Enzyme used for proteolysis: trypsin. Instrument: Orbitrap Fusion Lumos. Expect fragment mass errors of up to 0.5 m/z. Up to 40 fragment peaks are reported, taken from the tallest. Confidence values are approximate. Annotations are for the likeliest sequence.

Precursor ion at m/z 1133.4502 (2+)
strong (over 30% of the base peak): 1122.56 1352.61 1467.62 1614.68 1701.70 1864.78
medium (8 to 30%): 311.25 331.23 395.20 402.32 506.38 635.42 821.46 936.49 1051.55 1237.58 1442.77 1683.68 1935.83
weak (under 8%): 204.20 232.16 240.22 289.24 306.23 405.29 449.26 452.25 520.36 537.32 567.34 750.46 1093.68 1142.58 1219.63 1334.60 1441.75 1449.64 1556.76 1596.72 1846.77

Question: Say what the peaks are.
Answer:
306.23,y2 +MR
405.29,y3 +V
506.38,y4 +T
635.42,y5 +E
750.46,y6 +D
821.46,y7 +A
936.49,y8 +D
1051.55,y9 +D
1122.56,y10 +A
1237.58,y11 +D
1352.61,y12 +D
1467.62,y13 +D
1614.68,y14 +F
1701.70,y15 +S
1864.78,y16 +Y
1935.83,y17 +A
331.23,b3 +GIC(cam)
402.32,b4 +A
289.24,y2-NH3
1219.63,y11-H2O
1334.60,y12-H2O
1449.64,y13-H2O
1596.72,y14-H2O
1683.68,y15-H2O
1846.77,y16-H2O
537.32,a5

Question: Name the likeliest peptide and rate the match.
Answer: GIC(cam)AYSFDDDADDADETVMR
Chance of being right: 0.99
Other candidates: none in contention